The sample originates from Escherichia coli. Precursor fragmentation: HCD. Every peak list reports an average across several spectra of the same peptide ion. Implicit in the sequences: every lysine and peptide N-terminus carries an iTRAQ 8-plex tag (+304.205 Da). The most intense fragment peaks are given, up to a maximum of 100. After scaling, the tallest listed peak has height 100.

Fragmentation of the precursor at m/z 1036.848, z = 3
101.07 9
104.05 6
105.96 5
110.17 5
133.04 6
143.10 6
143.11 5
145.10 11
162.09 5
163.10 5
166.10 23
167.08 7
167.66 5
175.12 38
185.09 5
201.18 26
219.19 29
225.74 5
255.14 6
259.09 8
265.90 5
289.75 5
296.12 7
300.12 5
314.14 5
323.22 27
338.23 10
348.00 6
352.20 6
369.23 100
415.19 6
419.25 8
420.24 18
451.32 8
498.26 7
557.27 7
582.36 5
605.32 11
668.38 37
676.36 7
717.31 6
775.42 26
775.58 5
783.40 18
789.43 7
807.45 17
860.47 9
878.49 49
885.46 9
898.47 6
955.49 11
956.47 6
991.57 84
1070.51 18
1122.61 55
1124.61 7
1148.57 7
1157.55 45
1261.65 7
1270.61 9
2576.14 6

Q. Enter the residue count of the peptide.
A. The peptide has 27 residues.

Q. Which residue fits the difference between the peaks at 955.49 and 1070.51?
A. The gap is 115.02, which matches asparagine (N) with deamidation, residue mass 115.03.

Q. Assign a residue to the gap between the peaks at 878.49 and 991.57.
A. It works out to 113.08, which fits leucine or isoleucine (L/I) (residue mass 113.08).

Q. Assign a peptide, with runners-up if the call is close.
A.
  NSTLSALMPSETSSQISN[Deamidated]ATN[Deamidated]GIEPPR: 99%

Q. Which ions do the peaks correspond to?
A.
Q immonium: 101.07
M immonium: 104.05
PS-H2O internal: 167.08
y1: 175.12
PS internal: 185.09
y2-NH3: 255.14
PSE-H2O internal: 296.12
PSE internal: 314.14
y3-NH3: 352.20
y3: 369.23
PSET internal: 415.19
b1: 419.25
y4: 498.26
y6: 668.38
y7: 783.40
b5-H2O: 789.43
b5: 807.45
b6-H2O: 860.47
b6: 878.49
y9: 955.49
b7: 991.57
y10: 1070.51
b8: 1122.61
y11: 1157.55
y12: 1270.61